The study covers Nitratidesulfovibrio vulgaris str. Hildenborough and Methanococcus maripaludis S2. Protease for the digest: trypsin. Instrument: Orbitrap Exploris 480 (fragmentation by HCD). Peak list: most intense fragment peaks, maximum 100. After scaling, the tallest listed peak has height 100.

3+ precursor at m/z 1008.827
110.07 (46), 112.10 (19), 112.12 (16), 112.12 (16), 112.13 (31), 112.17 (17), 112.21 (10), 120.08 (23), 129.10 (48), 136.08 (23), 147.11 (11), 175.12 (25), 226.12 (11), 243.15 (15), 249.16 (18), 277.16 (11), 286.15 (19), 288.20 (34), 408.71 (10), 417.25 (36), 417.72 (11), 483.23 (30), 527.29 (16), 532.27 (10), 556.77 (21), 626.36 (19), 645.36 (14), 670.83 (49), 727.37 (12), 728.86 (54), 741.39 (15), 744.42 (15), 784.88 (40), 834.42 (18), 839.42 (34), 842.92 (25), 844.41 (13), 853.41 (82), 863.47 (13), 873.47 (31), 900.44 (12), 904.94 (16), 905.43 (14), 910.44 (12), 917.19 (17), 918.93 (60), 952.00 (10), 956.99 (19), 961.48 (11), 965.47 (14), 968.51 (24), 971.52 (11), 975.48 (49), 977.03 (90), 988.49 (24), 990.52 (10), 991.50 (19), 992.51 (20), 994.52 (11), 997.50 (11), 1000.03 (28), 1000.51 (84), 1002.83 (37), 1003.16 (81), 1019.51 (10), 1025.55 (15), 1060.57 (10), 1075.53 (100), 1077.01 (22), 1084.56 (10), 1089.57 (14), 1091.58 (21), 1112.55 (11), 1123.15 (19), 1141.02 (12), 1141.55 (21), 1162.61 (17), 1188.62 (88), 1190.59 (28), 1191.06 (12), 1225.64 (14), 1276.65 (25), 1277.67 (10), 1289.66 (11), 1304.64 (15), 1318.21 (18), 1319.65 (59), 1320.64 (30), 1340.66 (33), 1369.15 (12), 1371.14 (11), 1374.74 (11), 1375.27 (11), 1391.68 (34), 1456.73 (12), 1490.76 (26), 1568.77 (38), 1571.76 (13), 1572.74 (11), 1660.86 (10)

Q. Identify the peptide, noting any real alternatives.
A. REPGGHSIMFLDIDHMISDEVLDEIR, probability 0.99

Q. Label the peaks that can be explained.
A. 175.12 y1; 288.20 y2; 417.25 y3; 532.27 y4; 645.36 y5; 744.42 y6; 873.47 y7; 988.49 y8; 1075.53 y9; 1188.62 y10; 1319.65 y11; 1456.73 y12; 728.86 y12 2+; 1571.76 y13; 842.92 y14 2+; 900.44 y15 2+; 286.15 b2; 834.42 b8; 417.72 b8 2+; 965.47 b9; 483.23 b9 2+; 1112.55 b10; 556.77 b10 2+; 1340.66 b12; 670.83 b12 2+; 727.37 b13 2+; 1568.77 b14; 784.88 b14 2+; 853.41 b15 2+; 918.93 b16 2+; 975.48 b17 2+; 1141.02 b20 2+; 1369.15 b24 2+; 408.71 b8-H2O 2+; 844.41 b15-H2O 2+; 1002.83 p-H2O 3+; 1003.16 p-NH3 3+; 110.07 immonium H; 120.08 immonium F
Likely co-fragmented peptide: NKNGLVDNAVEELM(+15.99)SVLR (2+), giving 243.15 b2; 527.29 b5; 626.36 b6; 741.39 b7; 863.47 y7; 992.51 y8; 1091.58 y9; 1391.68 y12; 1490.76 y13; 1660.86 y15